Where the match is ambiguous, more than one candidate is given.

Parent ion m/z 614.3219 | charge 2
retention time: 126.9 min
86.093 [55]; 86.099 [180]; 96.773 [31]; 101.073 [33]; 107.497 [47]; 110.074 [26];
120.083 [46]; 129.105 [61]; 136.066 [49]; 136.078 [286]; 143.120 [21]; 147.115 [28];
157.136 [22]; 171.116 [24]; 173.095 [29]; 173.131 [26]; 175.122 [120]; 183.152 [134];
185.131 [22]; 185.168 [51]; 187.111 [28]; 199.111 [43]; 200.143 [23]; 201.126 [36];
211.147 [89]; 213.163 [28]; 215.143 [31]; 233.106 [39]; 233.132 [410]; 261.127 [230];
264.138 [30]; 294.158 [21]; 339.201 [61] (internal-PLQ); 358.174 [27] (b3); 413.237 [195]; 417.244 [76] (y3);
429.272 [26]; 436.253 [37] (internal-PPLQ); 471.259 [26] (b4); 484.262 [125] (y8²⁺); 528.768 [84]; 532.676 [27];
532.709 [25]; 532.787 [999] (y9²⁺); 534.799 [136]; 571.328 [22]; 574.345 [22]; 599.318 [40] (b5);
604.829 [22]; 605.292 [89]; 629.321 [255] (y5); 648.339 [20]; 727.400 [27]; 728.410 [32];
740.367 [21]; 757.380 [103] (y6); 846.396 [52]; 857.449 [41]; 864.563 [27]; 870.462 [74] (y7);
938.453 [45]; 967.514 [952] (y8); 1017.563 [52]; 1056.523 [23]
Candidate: YPPLQPDLER
Match probability: 0.99
Elemental formula: C56H86N14O17; Monoisotopic mass: 1226.6295 Da; Matched intensity: 46%; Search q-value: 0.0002

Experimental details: The proteins had been digested by trypsin. How were the spectra acquired? On Q Exactive, using HCD.